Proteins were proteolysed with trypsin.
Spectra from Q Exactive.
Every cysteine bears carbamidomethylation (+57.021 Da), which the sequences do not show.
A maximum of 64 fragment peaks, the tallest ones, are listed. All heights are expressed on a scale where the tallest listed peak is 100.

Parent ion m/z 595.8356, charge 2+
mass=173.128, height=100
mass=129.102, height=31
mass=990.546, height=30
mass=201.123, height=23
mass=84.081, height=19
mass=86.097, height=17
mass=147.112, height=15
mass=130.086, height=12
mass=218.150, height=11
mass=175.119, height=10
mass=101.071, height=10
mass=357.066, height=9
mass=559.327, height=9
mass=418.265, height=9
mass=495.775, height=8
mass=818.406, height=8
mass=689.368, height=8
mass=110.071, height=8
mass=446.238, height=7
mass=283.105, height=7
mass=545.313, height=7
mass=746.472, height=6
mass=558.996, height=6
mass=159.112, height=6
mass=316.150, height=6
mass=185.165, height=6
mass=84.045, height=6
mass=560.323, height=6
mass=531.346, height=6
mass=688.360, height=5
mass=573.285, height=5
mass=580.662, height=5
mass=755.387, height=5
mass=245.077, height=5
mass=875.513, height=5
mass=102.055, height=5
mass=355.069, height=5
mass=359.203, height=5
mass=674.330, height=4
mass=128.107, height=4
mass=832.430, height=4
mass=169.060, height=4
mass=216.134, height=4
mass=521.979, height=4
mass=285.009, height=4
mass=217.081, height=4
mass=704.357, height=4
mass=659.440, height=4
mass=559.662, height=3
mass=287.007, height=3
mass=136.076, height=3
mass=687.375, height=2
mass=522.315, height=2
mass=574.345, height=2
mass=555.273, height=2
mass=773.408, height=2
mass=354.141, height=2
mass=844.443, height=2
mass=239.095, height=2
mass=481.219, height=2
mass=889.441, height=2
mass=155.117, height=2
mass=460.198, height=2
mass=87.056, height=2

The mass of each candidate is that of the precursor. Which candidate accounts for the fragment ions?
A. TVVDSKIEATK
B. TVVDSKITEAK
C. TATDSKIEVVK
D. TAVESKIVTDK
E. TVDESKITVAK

TVDESKITVAK, listed as E.

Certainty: secure
Fragment annotation: {"84.045": "imm. E-H2O", "84.081": "imm. K-NH3", "86.097": "imm. L/I", "102.055": "imm. E", "129.102": "y1-H2O", "130.086": "y1-NH3", "147.112": "y1", "173.128": "a2", "201.123": "b2", "216.134": "internal SK", "217.081": "internal ES", "218.150": "y2", "245.077": "internal DE", "316.150": "b3", "418.265": "y4", "495.775": "y9^2", "531.346": "y5", "545.313": "y10^2", "659.440": "y6", "746.472": "y7", "755.387": "b7-H2O", "773.408": "b7", "875.513": "y8", "990.546": "y9"}